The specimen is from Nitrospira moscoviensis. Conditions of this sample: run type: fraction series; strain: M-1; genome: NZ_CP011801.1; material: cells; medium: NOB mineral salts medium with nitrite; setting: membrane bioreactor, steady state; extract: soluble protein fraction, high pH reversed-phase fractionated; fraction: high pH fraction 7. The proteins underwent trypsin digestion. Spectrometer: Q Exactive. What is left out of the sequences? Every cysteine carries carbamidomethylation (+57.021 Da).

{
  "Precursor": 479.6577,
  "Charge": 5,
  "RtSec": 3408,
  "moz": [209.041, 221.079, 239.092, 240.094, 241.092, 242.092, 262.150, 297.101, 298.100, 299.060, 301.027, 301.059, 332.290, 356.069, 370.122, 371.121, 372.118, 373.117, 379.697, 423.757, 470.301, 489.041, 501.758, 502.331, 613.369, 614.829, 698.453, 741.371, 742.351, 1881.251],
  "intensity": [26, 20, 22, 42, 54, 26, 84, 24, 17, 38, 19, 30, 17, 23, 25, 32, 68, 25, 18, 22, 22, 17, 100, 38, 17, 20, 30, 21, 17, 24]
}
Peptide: KHGIQDLFIDPKPFAGRPDSR
ID confidence: possible, 60%
Not ruled out: anything else [possible, 40%]
Interpreted peaks:
262.150 y2
379.697 y7++
501.758 y9++
741.371 y7-NH3